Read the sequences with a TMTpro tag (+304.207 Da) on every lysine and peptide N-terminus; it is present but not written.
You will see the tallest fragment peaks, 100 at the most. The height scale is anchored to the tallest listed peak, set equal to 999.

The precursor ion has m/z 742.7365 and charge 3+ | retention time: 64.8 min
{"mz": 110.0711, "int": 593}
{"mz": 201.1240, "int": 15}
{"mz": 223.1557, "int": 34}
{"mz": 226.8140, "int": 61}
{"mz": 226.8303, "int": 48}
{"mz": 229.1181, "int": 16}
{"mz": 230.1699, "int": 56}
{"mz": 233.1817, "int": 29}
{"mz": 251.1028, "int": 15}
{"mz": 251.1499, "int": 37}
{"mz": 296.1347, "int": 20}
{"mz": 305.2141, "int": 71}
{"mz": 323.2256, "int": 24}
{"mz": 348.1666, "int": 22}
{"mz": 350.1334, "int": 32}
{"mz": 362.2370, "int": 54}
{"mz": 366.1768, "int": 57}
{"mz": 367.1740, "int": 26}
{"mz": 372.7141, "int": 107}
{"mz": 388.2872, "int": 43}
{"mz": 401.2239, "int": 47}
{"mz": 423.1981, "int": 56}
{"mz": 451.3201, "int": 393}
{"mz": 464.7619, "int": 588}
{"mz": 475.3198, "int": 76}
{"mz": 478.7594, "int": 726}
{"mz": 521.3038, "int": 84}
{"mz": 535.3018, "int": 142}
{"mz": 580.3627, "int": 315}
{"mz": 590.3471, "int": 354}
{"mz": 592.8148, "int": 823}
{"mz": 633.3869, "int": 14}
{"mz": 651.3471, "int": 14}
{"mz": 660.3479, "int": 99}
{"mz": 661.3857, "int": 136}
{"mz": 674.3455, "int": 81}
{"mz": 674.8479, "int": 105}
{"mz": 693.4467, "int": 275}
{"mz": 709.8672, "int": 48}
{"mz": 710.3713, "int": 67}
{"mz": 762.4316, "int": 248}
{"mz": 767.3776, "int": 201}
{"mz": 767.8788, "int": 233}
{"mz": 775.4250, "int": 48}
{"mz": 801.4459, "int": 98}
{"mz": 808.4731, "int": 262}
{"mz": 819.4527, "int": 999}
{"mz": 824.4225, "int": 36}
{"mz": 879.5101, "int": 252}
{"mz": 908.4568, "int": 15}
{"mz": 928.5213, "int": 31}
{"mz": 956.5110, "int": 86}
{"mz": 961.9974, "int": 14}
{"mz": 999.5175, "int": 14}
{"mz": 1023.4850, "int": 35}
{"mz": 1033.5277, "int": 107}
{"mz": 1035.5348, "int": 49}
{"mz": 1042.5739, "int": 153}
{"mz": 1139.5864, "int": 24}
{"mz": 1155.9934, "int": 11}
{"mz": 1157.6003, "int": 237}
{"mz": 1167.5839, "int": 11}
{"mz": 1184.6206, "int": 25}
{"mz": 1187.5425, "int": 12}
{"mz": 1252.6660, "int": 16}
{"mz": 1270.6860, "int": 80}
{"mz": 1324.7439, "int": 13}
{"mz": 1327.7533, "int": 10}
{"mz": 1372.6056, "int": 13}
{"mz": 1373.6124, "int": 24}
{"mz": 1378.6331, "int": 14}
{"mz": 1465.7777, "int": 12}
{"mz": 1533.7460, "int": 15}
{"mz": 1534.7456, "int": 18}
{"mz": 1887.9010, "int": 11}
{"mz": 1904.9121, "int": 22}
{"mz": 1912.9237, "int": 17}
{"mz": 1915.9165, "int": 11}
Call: GIDATGHIDYADLEK
Reliability: near certain
Modifications: only the fixed ones
Theoretical neutral mass: 2225.1825 Da
Backbone bonds with an ion: 14 of 14
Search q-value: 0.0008
Cleavage: one end was not made by the enzyme
Residues whose order the peaks leave open: none
Interpreted peaks:
imm H 110.0711
internal ID-CO 201.1240
internal HI-CO 223.1557
internal ID 229.1181
internal HI 251.1499
internal TGH 296.1347
cleaved tag 305.2141
internal DYA 350.1334
b(1) 362.2370
internal HID 366.1768
internal ATGH 367.1740
internal GHID 423.1981
y(1) 451.3201
b(2) 475.3198
b(7)(2+) 478.7594
b(8)(2+) 535.3018
y(2) 580.3627
b(3) 590.3471
b(9)(2+) 592.8148
a(4) 633.3869
b(4) 661.3857
b(10)(2+) 674.3455
b(10)(2+)+i 674.8479
y(3) 693.4467
b(11)(2+) 709.8672
b(11)(2+)+i 710.3713
b(5) 762.4316
b(12)(2+) 767.3776
b(12)(2+)+i 767.8788
b(6)-H2O 801.4459
y(4) 808.4731
b(6) 819.4527
y(5) 879.5101
a(7) 928.5213
b(7) 956.5110
y(6) 1042.5739
y(7)-H2O 1139.5864
y(7) 1157.6003
b(9) 1184.6206
y(8)-H2O 1252.6660
y(8) 1270.6860
b(12) 1533.7460
b(12)+i 1534.7456

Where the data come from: Proteolysis: trypsin. MS instrument: Orbitrap Fusion Lumos.